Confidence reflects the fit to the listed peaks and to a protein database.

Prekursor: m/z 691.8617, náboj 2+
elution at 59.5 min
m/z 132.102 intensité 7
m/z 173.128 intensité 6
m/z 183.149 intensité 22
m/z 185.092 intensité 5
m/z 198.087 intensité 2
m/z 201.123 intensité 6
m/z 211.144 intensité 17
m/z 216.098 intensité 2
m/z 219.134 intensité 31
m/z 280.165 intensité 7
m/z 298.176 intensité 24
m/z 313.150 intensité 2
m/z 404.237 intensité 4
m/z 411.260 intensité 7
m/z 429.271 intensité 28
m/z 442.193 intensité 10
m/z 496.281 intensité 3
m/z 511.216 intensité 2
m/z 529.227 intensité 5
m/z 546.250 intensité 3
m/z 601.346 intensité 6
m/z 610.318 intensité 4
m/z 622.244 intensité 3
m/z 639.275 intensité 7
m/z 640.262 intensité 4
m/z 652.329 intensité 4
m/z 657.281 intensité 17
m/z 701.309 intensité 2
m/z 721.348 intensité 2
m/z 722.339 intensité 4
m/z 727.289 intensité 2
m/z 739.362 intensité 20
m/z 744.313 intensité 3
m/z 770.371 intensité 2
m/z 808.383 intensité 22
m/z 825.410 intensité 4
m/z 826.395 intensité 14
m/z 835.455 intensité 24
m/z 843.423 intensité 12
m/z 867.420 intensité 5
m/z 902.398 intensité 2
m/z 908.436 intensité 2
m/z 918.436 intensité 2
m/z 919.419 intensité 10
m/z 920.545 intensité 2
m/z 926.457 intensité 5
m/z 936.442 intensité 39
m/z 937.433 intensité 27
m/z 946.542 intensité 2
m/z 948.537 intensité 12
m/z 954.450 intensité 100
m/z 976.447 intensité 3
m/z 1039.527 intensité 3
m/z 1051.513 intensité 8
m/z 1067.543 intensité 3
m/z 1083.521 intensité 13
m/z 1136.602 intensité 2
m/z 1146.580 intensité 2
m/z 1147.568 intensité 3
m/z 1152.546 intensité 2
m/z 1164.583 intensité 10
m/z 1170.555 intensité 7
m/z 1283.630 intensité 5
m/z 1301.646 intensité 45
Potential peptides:
1) SPLPTNESQPLSL: 0.99
Modified residues: none
Calculated mass: 1381.7089 Da
Mass error: -0.0 ppm
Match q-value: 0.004
Source protein: BCAS3 microtubule associated cell migration factor (BCAS3, Q9H6U6)
Location: 910-922
Residues whose order the peaks leave open: S1-P2, P4-T5
Ions assigned:
y1: 132.102
int(PL-28): 183.149
b2: 185.092
int(TN-18): 198.087
y2-18: 201.123
int(PL): 211.144
int(TN): 216.098
y2: 219.134
b3-18: 280.165
b3: 298.176
int(PTN): 313.150
y4-18: 411.260
y4: 429.271
int(PTNE): 442.193
b5: 496.281
int(PTNES): 529.227
b6: 610.318
int(PLPTNE): 652.329
int(PTNESQ): 657.281
b7-18: 721.348
b7-17: 722.339
b7: 739.362
b8-18: 808.383
b8: 826.395
a9: 926.457
b9-18: 936.442
b9-17: 937.433
b9: 954.450
b10: 1051.513
y10-18: 1067.543
a11: 1136.602
b11-18: 1146.580
b11-17: 1147.568
b11: 1164.583

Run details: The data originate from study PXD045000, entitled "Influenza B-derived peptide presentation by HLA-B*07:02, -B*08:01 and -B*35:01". In terms of species, the sample is from Homo sapiens. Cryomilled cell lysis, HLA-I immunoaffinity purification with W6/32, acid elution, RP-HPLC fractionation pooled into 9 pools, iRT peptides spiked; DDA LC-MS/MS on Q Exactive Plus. The sample: strain: C1R.B*07:02; material: B-lymphoblastoid cells; genotype: transfected with HLA-B*07:02; treatment: uninfected; extract: HLA class I peptides immunopurified with W6/32 antibody; fraction: pool 9. No protease step here; the peptides were measured undigested.